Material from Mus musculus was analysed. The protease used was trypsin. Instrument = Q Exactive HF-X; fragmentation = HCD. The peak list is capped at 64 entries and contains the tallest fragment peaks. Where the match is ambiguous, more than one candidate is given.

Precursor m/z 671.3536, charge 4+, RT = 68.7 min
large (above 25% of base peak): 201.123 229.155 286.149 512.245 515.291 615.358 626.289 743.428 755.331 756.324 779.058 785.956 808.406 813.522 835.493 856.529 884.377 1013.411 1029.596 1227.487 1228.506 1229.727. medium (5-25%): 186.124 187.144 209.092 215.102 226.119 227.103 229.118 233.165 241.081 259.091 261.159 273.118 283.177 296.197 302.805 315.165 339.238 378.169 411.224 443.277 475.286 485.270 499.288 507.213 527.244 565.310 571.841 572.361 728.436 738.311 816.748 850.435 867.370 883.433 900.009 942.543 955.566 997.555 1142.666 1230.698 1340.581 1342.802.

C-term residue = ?
Lysine [K].

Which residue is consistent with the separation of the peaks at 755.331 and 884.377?
Observed difference: 129.046. Matching residue: glutamate (E). Residue mass: 129.043.

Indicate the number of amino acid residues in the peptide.
Length: 23 residues.

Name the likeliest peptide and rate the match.
  REPENEEEVDILSLSEPLKTNIK	99%

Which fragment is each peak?
1013.411 is b8, 813.522 is y7, 615.358 is y11^2, 755.331 is b6, 785.956 is y14^2, 884.377 is b7, 1029.596 is y9, 626.289 is b5, 201.123 is internal LS, 512.245 is b4, 1229.727 is y11, 286.149 is b2, 808.406 is b21^3, 835.493 is y15^2, 515.291 is y9^2, 942.543 is y8, 900.009 is y16^2, 571.841 is y10^2, 229.118 is internal EV, 738.311 is b6-17, 1142.666 is y10, 728.436 is y13^2, 475.286 is y4, 507.213 is b8^2, 227.103 is internal EP, 339.238 is internal PLK, 209.092 is internal EP-18, 241.081 is internal EE-18, 259.091 is internal EE, 1340.581 is b11, 1342.802 is y12, 215.102 is internal VD, 378.169 is b6^2

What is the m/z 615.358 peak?
Assignment for m/z 615.358: y11^2, i.e. the last 11 residues (SLSEPLKTNIK), charge 2+.

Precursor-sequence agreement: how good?
Against the calculated m/z of 671.3513, the error is +3.5 ppm.

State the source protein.
YEATS domain-containing protein 2 (Yeats2, Q3TUF7), residues 1271 to 1293.

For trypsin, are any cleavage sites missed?
Cleavage was missed after R1 and K19, for a total of 2.